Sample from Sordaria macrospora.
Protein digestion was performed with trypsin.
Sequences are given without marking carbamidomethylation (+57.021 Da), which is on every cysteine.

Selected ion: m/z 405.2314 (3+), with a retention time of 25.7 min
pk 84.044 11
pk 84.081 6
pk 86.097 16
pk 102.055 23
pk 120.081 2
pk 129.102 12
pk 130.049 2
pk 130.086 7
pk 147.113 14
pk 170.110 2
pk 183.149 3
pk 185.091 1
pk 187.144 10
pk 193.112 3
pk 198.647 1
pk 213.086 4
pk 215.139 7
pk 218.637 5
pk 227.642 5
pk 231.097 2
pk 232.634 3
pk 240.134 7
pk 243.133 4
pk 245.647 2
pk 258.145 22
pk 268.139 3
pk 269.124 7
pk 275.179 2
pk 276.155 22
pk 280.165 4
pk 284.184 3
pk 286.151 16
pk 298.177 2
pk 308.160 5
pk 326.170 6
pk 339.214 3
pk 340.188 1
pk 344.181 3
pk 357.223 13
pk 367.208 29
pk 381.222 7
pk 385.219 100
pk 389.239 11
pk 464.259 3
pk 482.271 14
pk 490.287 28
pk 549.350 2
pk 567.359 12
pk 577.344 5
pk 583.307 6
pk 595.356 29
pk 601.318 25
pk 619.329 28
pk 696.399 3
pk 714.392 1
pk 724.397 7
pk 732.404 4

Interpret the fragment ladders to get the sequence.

Precursor m/z 405.2314 at 3+ works out to 1212.672 Da neutral mass.

y-ion ladder, read starting at the C-terminus, from H2O plus a proton (19.018):
y1 147.113: +128.095 = K
y2 276.155: +129.042 = E
y3 389.239: +113.084 = L/I
y4 490.287: +101.048 = T
y5 619.329: +129.042 = E
Whole peptide (MH+) minus the last y ion: 594.35 = an unassigned stretch

Take a proton (1.007) as the start and read the b series from the N-terminus:
b2 286.151: +285.144 = a gap, perhaps E + R, or V + W
b3 385.219: +99.068 = V
b4 482.271: +97.052 = P
b5 595.356: +113.085 = L/I
b6 724.397: +129.041 = E

Result: <285.144>VPLETLEK, incomplete where a mass is shown. L is written for L/I.

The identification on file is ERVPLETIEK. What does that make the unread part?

285.144 = ER (calculated 285.144)
Peptide mass: 1212.671 Da (calculated).

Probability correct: 0.99
Peak assignments: b3 (385.22), b5 (595.36), b3-18 (367.21), y5 (619.33), y4 (490.29), y5-18 (601.32), a1 (102.06), y2 (276.16), y2-18 (258.15), imm(L/I) (86.10), b2 (286.15), y1 (147.11), b4 (482.27), a3 (357.22), a5 (567.36), y1-18 (129.10), imm(E-18) (84.04), y3 (389.24), int. TI-28 (187.14), y1-17 (130.09), b6 (724.40), int. TI (215.14), b2-17 (269.12), imm(K-17) (84.08), int. LET-18 (326.17), b5-18 (577.34), int. ET-18 (213.09), int. LE (243.13), b4-18^2+ (232.63), int. LET (344.18), b2-18 (268.14), b4-18 (464.26), a6 (696.40), b3^2+ (193.11), int. ET (231.10), y4^2+ (245.65), int. PLE (340.19)